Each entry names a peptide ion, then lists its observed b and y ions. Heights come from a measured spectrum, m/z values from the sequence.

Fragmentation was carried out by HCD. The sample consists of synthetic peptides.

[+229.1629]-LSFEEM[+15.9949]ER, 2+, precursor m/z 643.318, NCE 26
m=175.12;h=93[y1] m=304.16;h=13[y2]
m=343.25;h=74[b1] m=430.29;h=20[b2]
m=451.20;h=38[y3] m=577.35;h=24[b3]
m=580.24;h=45[y4] m=706.40;h=93[b4]
m=709.28;h=11[y5] m=835.44;h=100[b5]
m=856.35;h=16[y6] m=943.38;h=71[y7]
m=982.48;h=31[b6] m=1111.52;h=59[b7]

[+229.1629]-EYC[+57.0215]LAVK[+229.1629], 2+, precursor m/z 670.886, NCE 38
m=359.21;h=88[b1] m=376.28;h=100[y1]
m=475.34;h=49[y2] m=522.28;h=33[b2]
m=546.38;h=54[y3] m=659.47;h=26[y4]
m=682.31;h=55[b3] m=795.39;h=39[b4]
m=819.50;h=20[y5] m=866.43;h=60[b5]
m=965.50;h=26[b6] m=982.56;h=24[y6]

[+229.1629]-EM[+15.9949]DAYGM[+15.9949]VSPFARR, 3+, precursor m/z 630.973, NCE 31
m=175.12;h=78[y1] m=323.69;h=67[y5(2+)]
m=331.22;h=44[y2] m=367.21;h=56[y6(2+)]
m=416.74;h=33[y7(2+)] m=600.30;h=11[y10(2+)]
m=621.28;h=78[b3] m=635.82;h=100[y11(2+)]
m=646.38;h=67[y5] m=692.31;h=44[b4]
m=693.34;h=22[y12(2+)] m=733.41;h=33[y6]
m=855.38;h=22[b5] m=858.90;h=11[b13(2+)]
m=912.40;h=56[b6] m=1059.43;h=22[b7]

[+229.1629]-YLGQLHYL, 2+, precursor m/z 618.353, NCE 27
m=295.17;h=9[y2] m=393.23;h=1[b1]
m=432.22;h=13[y3] m=471.27;h=100[b6(2+)]
m=506.32;h=1[b2] m=545.31;h=2[y4]
m=552.81;h=54[b7(2+)] m=563.34;h=2[b3]
m=691.40;h=14[b4] m=730.39;h=1[y6]
m=804.48;h=43[b5] m=843.47;h=2[y7]
m=941.54;h=8[b6]

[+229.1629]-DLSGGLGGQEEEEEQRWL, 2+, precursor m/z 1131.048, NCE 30
m=318.18;h=8[y2] m=345.20;h=100[b1]
m=458.28;h=43[b2] m=474.28;h=12[y3]
m=545.31;h=40[b3] m=602.34;h=75[y4]
m=659.36;h=30[b5] m=731.38;h=25[y5]
m=772.44;h=49[b6] m=829.46;h=20[b7]
m=860.43;h=25[y6] m=886.48;h=12[b8]
m=958.95;h=4[y17(2+)] m=972.46;h=78[b16(2+)]
m=989.47;h=21[y7] m=1014.54;h=15[b9]
m=1065.50;h=31[b17(2+)] m=1118.51;h=21[y8]
m=1143.58;h=23[b10] m=1247.55;h=8[y9]
m=1272.63;h=19[b11] m=1375.61;h=3[y10]
m=1401.67;h=13[b12] m=1432.63;h=10[y11]
m=1489.66;h=20[y12] m=1530.71;h=11[b13]
m=1602.74;h=5[y13] m=1659.76;h=19[y14]
m=1716.78;h=12[y15] m=1787.81;h=2[b15]
m=1803.81;h=11[y16]